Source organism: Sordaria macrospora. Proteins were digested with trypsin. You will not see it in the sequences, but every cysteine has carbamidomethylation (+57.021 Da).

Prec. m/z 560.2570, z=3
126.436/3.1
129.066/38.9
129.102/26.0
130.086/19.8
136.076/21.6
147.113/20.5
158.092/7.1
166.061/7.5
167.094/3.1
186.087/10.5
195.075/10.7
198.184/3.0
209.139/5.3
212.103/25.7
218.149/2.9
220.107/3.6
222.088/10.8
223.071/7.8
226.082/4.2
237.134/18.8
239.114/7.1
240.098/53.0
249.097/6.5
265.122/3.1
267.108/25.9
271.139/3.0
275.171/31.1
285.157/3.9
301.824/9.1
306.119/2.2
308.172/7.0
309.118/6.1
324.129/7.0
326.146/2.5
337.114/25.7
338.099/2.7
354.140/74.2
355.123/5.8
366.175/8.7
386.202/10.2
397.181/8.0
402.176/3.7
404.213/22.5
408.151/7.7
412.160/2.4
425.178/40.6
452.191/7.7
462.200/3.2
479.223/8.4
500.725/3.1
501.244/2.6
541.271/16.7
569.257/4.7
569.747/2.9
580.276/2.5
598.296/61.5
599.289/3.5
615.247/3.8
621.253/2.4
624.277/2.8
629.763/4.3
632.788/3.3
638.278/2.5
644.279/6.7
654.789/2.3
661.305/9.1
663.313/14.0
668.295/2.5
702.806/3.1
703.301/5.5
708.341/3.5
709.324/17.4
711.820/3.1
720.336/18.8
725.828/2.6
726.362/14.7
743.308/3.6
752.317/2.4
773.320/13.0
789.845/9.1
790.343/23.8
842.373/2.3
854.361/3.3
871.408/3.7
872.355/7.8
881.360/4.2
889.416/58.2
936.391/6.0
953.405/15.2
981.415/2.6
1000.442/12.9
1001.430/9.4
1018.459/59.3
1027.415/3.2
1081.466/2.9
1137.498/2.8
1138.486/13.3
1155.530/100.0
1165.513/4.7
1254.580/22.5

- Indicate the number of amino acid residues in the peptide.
  15 residues long.

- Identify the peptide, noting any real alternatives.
  [-17.0265]-QQNAVHEYQGHEGAK
Match confidence: confident

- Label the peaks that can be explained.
  1155.530 y10, 354.140 b3, 598.296 y6, 1018.459 y9, 889.416 y8, 240.098 b2, 425.178 b4, 129.066 int(GA), 275.171 y3, 129.102 y1-H2O, 267.108 int(HE), 212.103 a2, 337.114 b3-NH3, 790.343 b7, 404.213 y4, 1254.580 y11, 136.076 immonium Y, 147.113 y1, 130.086 y1-NH3, 237.134 int(VH), 720.336 y13++, 709.324 y7-NH3, 541.271 y5, 953.405 b8, 726.362 y7, 663.313 y12++, 1138.486 b10, 773.320 b7-NH3, 1000.442 y9-H2O, 222.088 b2-H2O, 186.087 int(NA), 386.202 y4-H2O, 1001.430 y9-NH3, 661.305 b6, 366.175 int(VHE), 397.181 a4, 223.071 b2-NH3, 452.191 int(QGHE), 408.151 b4-NH3, 239.114 int(HE-CO), 158.092 int(NA-CO), 324.129 int(GHE), 308.172 int(AVH), 644.279 b6-NH3, 249.097 int(HE-H2O), 936.391 b8-NH3, 209.139 int(VH-CO), 569.257 y10-H2O++, 629.763 b11-NH3++, 285.157 int(NAV), 871.408 y8-H2O, 708.341 y7-H2O, 711.820 y13-NH3++, 702.806 b12++, 500.725 y9-H2O++, 271.139 y5++, 218.149 y2, 569.747 b10++, 1081.466 b9, 1137.498 y10-H2O, 326.146 a3, 638.278 b11++, 580.276 y6-H2O, 306.119 int(GHE-H2O)